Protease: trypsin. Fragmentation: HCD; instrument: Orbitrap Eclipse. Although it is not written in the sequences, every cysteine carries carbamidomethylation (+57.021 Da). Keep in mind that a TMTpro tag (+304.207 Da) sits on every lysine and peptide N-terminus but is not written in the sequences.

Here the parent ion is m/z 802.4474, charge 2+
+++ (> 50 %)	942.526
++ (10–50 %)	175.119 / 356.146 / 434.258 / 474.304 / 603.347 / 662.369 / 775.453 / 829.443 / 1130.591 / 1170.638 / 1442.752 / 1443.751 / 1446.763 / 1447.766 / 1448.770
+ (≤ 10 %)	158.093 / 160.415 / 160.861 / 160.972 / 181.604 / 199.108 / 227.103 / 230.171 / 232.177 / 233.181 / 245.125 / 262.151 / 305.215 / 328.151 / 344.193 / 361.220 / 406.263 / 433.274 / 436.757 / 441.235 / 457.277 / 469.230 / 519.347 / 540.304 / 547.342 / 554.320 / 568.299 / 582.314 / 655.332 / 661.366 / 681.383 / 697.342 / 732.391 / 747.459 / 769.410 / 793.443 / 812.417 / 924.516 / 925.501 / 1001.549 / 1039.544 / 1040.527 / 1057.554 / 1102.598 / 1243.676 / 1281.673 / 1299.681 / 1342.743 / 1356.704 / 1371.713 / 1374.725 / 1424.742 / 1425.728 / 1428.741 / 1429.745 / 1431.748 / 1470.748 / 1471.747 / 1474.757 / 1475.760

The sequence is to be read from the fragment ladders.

The precursor at m/z 802.4474 with charge 2+ has a neutral mass of 1602.880 Da.

y ladder, read from the C-terminal end, beginning with water plus a proton (19.018):
y1 175.119: +156.101 = R
y2 262.151: +87.032 = S
y3 361.220: +99.069 = V
y4 474.304: +113.084 = L/I
y5 603.347: +129.043 = E
y6 732.391: +129.044 = E
y7 829.443: +97.052 = P
y8 942.526: +113.083 = L/I
y9 1057.554: +115.028 = D
y10 1170.638: +113.084 = L/I
Beyond the last y ion, up to the whole peptide (MH+): 433.25 = E with the terminal +304.21

b ions in order from the N-terminus, measured from a proton (1.007):
b1 434.258: +433.251 = E with the terminal +304.21
b2 547.342: +113.084 = L/I
b3 662.369: +115.027 = D
b4 775.453: +113.084 = L/I
b6 1001.549: +226.096 = possibly E + P (order not shown)
b7 1130.591: +129.042 = E
b8 1243.676: +113.085 = L/I
b9 1342.743: +99.067 = V
From: last b ion; to: whole peptide (MH+ - H2O); difference: 243.13 = possibly R + S (order not shown)

The peptide assignment is ELDLPEELVSR, for which the calculated mass is 1602.879 Da. Note that the steps do not separate L from I.

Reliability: 99%
Fragment annotation: 158.093 is y1-NH3, 175.119 is y1, 199.108 is internal-PE-CO, 227.103 is internal-PE, 245.125 is y2-NH3, 262.151 is y2, 305.215 is cleaved tag, 344.193 is y3-NH3, 356.146 is internal-PEE, 361.220 is y3, 406.263 is a1, 434.258 is b1, 457.277 is y4-NH3, 469.230 is internal-LPEE, 474.304 is y4, 519.347 is a2, 547.342 is b2, 568.299 is internal-PEELV, 603.347 is y5, 655.332 is internal-PEELVS, 662.369 is b3, 732.391 is y6, 747.459 is a4, 775.453 is b4, 793.443 is precursor-H2O++, 812.417 is y7-NH3, 829.443 is y7, 924.516 is y8-H2O, 925.501 is y8-NH3, 942.526 is y8, 1001.549 is b6, 1039.544 is y9-H2O, 1040.527 is y9-NH3, 1057.554 is y9, 1102.598 is a7, 1130.591 is b7, 1170.638 is y10, 1243.676 is b8, 1342.743 is b9